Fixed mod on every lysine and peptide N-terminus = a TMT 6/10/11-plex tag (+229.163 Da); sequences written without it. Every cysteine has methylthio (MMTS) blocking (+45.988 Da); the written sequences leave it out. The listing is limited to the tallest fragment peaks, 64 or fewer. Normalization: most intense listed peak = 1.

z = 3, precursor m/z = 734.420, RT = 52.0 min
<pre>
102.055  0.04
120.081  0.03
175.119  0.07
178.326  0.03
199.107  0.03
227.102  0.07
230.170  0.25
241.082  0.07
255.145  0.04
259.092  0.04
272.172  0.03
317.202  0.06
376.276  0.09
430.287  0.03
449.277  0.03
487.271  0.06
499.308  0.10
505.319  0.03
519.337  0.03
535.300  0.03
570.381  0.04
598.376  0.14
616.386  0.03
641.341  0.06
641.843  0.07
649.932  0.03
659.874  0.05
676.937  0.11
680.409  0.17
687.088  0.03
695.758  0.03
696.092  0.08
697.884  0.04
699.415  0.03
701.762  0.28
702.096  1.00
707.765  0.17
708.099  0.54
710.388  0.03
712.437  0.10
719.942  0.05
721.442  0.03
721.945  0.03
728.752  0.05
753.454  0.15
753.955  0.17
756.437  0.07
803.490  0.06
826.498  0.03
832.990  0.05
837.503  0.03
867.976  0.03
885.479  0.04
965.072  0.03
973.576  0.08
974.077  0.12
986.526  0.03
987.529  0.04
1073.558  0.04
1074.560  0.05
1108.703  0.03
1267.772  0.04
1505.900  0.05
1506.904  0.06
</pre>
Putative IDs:
* SLS(ph)VPAAGTAKPPTLPR (prob. 99%)
Calculated mass: 2200.2386 Da
Explained intensity: 33%
Cleavages seen: 8 of 16
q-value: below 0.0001
Order not shown by the fragments: S3-V4, P5-T9, P12-L15
Fragment matches:
175.119,y1+
230.170,intact tag
255.145,y2-NH3+
272.172,y2+
317.202,b1+
430.287,b2+
499.308,b3-H3PO4+
519.337,y7++
598.376,b4-H3PO4+
680.409,y6+
701.762,p-H3PO4+++
712.437,b11-H3PO4++
728.752,p-NH3+++
753.454,y13++
753.955,y13++ isotope
837.503,b7-H3PO4+
1108.703,y8+
1505.900,y13+
1506.904,y13+ isotope

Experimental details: The sample was obtained from Mus musculus. Recorded for this sample: strain: C57BL/6J; material: quadriceps muscle; extract: TiO2 phosphopeptide enrichment (acetyl-lysine flow-through); sex: female; mixed groups: young, aged, aged + Corylin, pooled reference. The digestion used trypsin. Instrument of acquisition: Orbitrap Fusion Lumos.